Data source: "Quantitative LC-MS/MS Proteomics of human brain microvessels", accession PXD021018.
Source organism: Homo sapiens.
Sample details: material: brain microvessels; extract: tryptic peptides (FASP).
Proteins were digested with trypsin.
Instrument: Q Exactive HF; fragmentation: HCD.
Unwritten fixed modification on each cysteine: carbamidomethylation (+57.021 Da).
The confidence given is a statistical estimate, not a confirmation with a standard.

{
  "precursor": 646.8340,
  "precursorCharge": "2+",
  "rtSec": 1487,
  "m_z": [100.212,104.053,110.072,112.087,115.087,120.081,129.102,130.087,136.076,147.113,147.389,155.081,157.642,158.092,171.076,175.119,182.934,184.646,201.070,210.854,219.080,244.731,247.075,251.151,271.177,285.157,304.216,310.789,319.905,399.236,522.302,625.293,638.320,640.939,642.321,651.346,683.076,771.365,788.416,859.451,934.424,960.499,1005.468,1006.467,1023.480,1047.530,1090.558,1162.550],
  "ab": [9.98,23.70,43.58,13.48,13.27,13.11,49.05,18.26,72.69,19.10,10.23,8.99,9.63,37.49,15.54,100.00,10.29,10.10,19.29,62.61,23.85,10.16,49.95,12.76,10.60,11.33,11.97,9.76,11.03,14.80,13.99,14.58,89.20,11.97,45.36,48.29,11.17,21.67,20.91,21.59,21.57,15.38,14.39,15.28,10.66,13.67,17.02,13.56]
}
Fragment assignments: [(112.087, "Imm-R-NH3"), (136.076, "Imm-Y"), (158.092, "y1-NH3"), (175.119, "y1"), (271.177, "y2-NH3"), (399.236, "b3"), (522.302, "y4"), (625.293, "b5-NH3"), (638.320, "precursor-NH3++"), (642.321, "b5"), (651.346, "y5"), (771.365, "b6"), (934.424, "b7"), (1005.468, "b8"), (1006.467, "b8 M+1"), (1023.480, "y8")]
Top hit: RLEQDEYALR 99%
PTMs: none | Formula: C55H89N17O19 | Theoretical neutral mass: 1291.6521 Da | Bond coverage: 7 of 9 | Protein match: Trifunctional enzyme subunit beta, mitochondrial (HADHB, P55084) | Taxon: Homo sapiens | Neutral mass: 1291.653 Da